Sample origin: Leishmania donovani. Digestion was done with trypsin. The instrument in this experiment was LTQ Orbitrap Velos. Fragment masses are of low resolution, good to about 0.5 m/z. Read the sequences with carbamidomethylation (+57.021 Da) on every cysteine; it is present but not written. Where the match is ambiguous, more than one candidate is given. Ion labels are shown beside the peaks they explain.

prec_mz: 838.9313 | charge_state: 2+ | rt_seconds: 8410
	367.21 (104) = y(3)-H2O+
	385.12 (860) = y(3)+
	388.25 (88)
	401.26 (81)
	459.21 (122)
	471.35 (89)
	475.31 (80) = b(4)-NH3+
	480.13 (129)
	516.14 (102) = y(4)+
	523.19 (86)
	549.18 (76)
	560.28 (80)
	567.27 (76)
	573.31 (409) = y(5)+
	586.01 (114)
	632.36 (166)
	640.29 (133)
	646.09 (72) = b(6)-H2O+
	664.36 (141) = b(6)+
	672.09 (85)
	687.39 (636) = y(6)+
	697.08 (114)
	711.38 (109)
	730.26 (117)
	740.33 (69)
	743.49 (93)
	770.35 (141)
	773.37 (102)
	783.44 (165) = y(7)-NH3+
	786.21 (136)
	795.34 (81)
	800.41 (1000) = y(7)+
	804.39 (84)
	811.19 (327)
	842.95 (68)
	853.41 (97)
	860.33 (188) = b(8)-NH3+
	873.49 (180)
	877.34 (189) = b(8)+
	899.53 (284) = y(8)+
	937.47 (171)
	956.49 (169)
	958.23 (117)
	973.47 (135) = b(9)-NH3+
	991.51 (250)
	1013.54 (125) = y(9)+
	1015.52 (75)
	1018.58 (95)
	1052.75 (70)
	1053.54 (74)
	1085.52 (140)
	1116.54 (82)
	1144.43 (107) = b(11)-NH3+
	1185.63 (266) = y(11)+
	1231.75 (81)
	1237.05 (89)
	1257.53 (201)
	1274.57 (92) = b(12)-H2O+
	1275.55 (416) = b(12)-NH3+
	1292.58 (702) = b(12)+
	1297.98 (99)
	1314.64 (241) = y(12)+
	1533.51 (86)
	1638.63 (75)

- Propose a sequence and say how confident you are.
  NTFETANVINGMPLR, probability 99%

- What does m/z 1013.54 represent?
  Assignment for m/z 1013.54: y(9)+, i.e. the last 9 residues (NVINGMPLR), charge 1+.

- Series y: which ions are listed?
  y3, y4, y5, y6, y7, y8, y9, y11 and y12.

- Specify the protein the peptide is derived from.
  60S ribosomal protein L17, putative (CGC20_11495, A0A3S7WY02), residues 28 to 42 (shared; other genes: 1).